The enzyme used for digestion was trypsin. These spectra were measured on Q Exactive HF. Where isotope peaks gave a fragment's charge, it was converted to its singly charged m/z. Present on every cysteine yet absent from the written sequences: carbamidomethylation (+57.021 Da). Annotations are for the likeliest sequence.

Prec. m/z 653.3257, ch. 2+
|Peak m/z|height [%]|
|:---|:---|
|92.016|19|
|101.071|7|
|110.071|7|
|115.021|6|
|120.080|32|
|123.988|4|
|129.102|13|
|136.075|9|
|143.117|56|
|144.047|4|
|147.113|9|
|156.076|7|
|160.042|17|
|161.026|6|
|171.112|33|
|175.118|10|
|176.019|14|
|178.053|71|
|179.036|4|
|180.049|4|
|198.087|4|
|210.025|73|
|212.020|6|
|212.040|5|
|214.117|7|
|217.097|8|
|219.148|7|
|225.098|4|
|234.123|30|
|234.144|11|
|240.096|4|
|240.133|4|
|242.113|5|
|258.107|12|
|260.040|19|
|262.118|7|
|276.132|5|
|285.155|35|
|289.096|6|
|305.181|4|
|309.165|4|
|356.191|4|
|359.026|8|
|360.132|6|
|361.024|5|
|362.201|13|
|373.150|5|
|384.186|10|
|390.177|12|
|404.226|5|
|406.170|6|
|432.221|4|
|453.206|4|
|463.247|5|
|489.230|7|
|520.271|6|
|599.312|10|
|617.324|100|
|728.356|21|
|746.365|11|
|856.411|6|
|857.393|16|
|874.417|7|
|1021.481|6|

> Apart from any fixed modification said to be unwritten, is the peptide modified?
None to report.

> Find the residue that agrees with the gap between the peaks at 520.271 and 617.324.
Delta = 97.053; match: proline (P) (residue mass 97.053).

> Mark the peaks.
mz,ion
147.113,y1+
234.144,y2+
305.181,y3+
362.201,y4+
463.247,y5+
520.271,y6+
617.324,y7+
309.165,y7++
746.365,y8+
874.417,y9+
171.112,b2+
285.155,b3+
432.221,b4+
129.102,y1-H2O+
599.312,y7-H2O+
728.356,y8-H2O+
856.411,y9-H2O+
857.393,y9-NH3+
143.117,a2+
404.226,a4+
214.117,int(VN)
234.123,int(NF-CO)
240.096,int(QE-H2O)
258.107,int(QE)
262.118,int(NF)
276.132,int(FQ)
384.186,int(PGTGA)
390.177,int(NFQ)
101.071,Imm-Q
120.080,Imm-F

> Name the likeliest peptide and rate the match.
AVNFQEPGTGASK
Confidence in the match: 99%

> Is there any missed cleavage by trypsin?
None were missed.

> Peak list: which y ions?
y1, y2, y3, y4, y5, y6, y7, y8 and y9.

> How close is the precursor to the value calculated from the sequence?
Theory gives m/z 653.3253; the error is then +0.6 ppm.